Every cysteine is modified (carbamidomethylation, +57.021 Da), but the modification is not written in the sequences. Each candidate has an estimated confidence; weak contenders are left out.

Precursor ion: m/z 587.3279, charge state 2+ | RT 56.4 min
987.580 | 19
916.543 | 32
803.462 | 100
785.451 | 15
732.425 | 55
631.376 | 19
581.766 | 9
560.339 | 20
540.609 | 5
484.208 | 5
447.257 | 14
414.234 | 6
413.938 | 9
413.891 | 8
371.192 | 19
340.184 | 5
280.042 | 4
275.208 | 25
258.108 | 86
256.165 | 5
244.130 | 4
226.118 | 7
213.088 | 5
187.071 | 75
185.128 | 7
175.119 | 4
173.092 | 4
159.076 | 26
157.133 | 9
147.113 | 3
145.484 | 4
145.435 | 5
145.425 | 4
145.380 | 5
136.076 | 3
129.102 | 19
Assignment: DAALATALGDKK
Probability correct: 0.99
Mods: none | Molecular formula: C50H88N14O18 | Monoisotopic mass: 1172.6401 Da | Precursor error: +1.0 ppm | Share of listed intensity explained: 87% | Cleavages seen: 9 of 11 | Source protein: Lamin-B1 (LMNB1, P20700) | Protein positions: 146-157 | Residues the ladder does not order: D1-A2, G9-D10
Fragment matches: 129.102 -> y1-H2O, 147.113 -> y1, 157.133 -> internal-AL-CO, 159.076 -> a2, 173.092 -> internal-AT, 185.128 -> internal-AL, 187.071 -> b2, 244.130 -> internal-DK, 256.165 -> internal-AAL, 258.108 -> b3, 275.208 -> y2, 371.192 -> b4, 414.234 -> internal-LGDK, 447.257 -> y4, 560.339 -> y5, 631.376 -> y6, 732.425 -> y7, 785.451 -> y8-H2O, 803.462 -> y8, 916.543 -> y9, 987.580 -> y10

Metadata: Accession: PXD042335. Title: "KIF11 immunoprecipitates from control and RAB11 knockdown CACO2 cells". Sample species: Homo sapiens. The study maps proteins associated with the motor protein KIF11 in intestinal epithelial Caco2 cells with or without RAB11 knockdown. KIF11 was immunoprecipitated from control and RAB11 knockdown cells, and no-antibody immunoprecipitations served as background controls. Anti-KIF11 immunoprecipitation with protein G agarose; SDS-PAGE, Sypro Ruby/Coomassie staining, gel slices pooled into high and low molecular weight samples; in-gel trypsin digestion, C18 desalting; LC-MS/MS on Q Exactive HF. Sample conditions: strain: Caco2; material: cell lysate immunoprecipitate; genotype: RAB11 knockdown; treatment: anti-KIF11 immunoprecipitation. Protease used: trypsin. Instrument: Q Exactive HF, HCD.